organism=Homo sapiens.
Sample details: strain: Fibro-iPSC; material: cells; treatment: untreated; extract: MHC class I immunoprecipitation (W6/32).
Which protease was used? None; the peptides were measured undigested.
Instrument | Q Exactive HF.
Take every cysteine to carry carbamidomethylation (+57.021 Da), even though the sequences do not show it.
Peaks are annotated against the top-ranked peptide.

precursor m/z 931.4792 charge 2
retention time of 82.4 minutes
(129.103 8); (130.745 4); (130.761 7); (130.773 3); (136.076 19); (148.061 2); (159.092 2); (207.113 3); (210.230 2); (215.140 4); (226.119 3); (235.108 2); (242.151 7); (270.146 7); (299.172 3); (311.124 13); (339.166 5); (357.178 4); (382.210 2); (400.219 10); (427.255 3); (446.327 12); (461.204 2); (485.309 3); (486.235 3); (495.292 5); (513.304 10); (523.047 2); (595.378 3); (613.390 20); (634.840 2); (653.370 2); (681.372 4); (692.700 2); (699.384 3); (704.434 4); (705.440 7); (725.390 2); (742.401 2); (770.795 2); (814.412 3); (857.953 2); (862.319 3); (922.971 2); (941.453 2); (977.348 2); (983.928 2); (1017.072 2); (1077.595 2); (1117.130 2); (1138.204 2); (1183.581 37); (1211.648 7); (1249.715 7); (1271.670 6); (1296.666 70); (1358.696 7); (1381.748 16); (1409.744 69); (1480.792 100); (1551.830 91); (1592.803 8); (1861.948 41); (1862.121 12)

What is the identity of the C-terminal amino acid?
It is glutamate (E).

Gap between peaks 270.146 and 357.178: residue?
Subtraction gives 87.032, which matches the residue mass of serine (S) (87.032).

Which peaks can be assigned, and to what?
ion	m/z
y1 +E	148.061
y2 +Y	311.124
y9	1077.595
y11 +GH	1271.670
y12 +S	1358.696
y14 +SF	1592.803
b3 +(ac)-AGV	270.146
b4 +S	357.178
b9	941.453
b11 +LE	1183.581
b12 +L	1296.666
b13 +L	1409.744
b14 +A	1480.792
b15 +A	1551.830
b16++ +Y	857.953
b4-H2O	339.166
b5-H2O	486.235
a3	242.151
parent-NH3++	922.971
parent	1861.948
internal SF-CO	207.113
internal SF	235.108
internal ELLA	427.255
immonium Y	136.076

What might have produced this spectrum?
- (ac)-AGVSFSGHRLELLAAYE (prob. 99%)

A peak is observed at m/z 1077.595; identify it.
That's y9 at m/z 1077.595, in other words the last 9 residues (RLELLAAYE), charge 1+.

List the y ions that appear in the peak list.
y1, y2, y9, y11, y12 and y14.

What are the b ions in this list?
b3, b4, b9, b11, b12, b13, b14, b15 and b16.